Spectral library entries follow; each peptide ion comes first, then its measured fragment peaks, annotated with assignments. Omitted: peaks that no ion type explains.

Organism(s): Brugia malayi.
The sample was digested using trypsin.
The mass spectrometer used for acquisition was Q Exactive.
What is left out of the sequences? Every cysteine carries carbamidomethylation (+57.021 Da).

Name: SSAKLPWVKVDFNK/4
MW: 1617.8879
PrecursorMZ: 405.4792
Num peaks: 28
101.108 3 imm(K)
120.081 12 imm(F)
129.102 100 y1-18
130.086 7 y1-17
131.081 7 y2^2
147.076 19 a2
147.112 7 y1
159.091 15 imm(W)
175.071 8 b2
261.155 7 y2
378.209 4 y9^3
383.205 3 internal-PWV
391.196 3 y3-17
400.254 5 internal-SAKL
458.602 4 y11^3
469.274 3 b5-18
482.281 6 y12^3
482.614 7 y12^3 M+1
487.287 6 b5
511.292 13 y13^3
518.284 5 y8^2
523.248 3 y4
566.809 11 y9^2
622.317 8 y5
623.350 6 y10^2
623.849 7 y10^2 M+1
750.411 9 y6
849.477 6 y7
P(correct): 0.99

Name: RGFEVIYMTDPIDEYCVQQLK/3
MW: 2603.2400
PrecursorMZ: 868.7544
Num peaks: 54
104.053 33 imm(M)
120.081 8 imm(F)
129.102 13 y1-18
130.086 14 y1-17
133.043 10 imm(C(cam))
136.075 100 imm(Y)
147.112 24 y1
183.149 51 internal-PI-28
197.103 8 b2-17
200.139 7 internal-VQ-28
211.143 14 internal-PI
217.081 9 internal-TD
228.134 9 internal-VQ
245.076 18 internal-DE
257.124 9 internal-QQ
260.196 15 y2
267.115 11 internal-YM-28
295.110 8 internal-YM
324.100 10 internal-YC
326.170 40 internal-DPI
370.244 8 y3-18
371.228 12 y3-17
388.164 8 internal-CVQ
388.254 17 y3
408.139 7 internal-DEY
433.231 10 b7^2
455.212 14 internal-PIDE
462.244 9 a4
473.213 20 b4-17
490.239 31 b4
498.302 9 y4-18
499.284 12 y4-17
516.312 22 y4
561.312 12 a5
572.280 8 b5-17
589.307 35 b5
615.380 14 y5
655.313 16 b11^2
674.396 32 a6
696.842 43 y11^2
702.391 79 b6
775.410 27 y6
837.459 25 a7
865.454 58 b7
938.474 23 y7
968.500 11 a8
996.495 19 b8
1067.516 14 y8
1069.544 7 a9
1097.542 15 b9
1182.543 44 y9
1212.568 92 b10
1295.627 8 y10
1392.679 27 y11
P(correct): 0.99

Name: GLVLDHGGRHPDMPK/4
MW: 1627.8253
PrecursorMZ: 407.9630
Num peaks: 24
110.071 40 imm(H)
129.102 16 y1-18
130.086 9 y1-17
143.117 100 a2
147.112 17 y1
171.112 12 b2
185.164 26 internal-LV-28
213.086 7 internal-PD
213.158 6 internal-LV
225.097 5 internal-DH-28
226.154 7 y2-18
244.164 24 y2
253.092 7 internal-DH
271.150 4 internal-GGR
328.185 4 internal-VLD
375.203 11 y3
377.852 14 y10^3
453.888 18 y12^3
486.911 41 y13^3
497.743 6 y9^2
566.273 10 y10^2
587.279 4 y5
623.789 7 y11^2
680.327 5 y12^2
P(correct): 0.99

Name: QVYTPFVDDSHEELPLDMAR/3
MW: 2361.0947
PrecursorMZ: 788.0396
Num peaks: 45
101.071 8 a1
110.071 40 imm(H)
120.081 18 imm(F)
136.075 70 imm(Y)
158.092 6 y1-17
175.118 19 y1
200.139 59 a2
210.123 18 b2-18
217.133 30 internal-PF-28
225.097 9 internal-SH
228.133 19 b2
229.129 4 y2-17
237.123 11 internal-YT-28
245.128 22 internal-PF
265.117 9 internal-YT
267.108 5 internal-HE
326.170 19 internal-PLD
346.175 5 internal-TPF
354.139 5 internal-SHE
373.186 7 b3-18
374.170 8 b3-17
377.195 34 y3
391.195 6 b3
457.208 5 internal-PLDM
459.222 6 internal-PFVD
475.218 9 b4-17
574.249 5 internal-PFVDD
605.795 4 y10^2
649.311 7 y11^2
657.973 6 y17^3
702.357 43 y6
764.338 7 y13^2
782.032 100 precursor-18^3
813.872 10 y14^2
815.441 15 y7
821.869 4 b14-18^2
887.406 9 y15^2
944.484 17 y8
986.456 22 y17^2
1067.988 50 y18^2
1073.526 22 y9
1210.584 9 y10
1297.616 10 y11
1412.643 6 y12
1527.670 10 y13
P(correct): 0.99